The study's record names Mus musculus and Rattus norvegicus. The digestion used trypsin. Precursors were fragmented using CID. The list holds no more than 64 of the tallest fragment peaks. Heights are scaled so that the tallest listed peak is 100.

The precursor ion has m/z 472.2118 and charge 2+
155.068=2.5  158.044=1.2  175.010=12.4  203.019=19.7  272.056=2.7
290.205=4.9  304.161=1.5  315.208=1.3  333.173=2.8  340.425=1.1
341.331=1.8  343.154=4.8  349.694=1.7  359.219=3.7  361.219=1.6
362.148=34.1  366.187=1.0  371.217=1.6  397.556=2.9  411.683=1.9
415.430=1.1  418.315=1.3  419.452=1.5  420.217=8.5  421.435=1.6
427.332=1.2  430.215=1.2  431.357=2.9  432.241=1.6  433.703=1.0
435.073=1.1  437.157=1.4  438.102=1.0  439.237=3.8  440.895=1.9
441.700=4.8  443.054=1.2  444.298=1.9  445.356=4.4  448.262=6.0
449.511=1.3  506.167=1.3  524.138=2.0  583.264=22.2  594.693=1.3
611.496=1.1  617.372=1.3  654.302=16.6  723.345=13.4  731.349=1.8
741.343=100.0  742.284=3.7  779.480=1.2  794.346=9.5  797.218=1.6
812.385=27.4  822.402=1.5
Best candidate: MASAYSGEK [near certain, 99%]
Modified residues: none
Chemical formula: C39H62N10O15S
Precursor mass error: -2.8 ppm
Bond coverage: 6 of 8
Order taken from the database: G7-K9
What each peak is: 333.173 y3 | 343.154 b4-H2O | 420.217 y4 | 583.264 y5 | 654.302 y6 | 723.345 y7-H2O | 741.343 y7 | 794.346 y8-H2O | 812.385 y8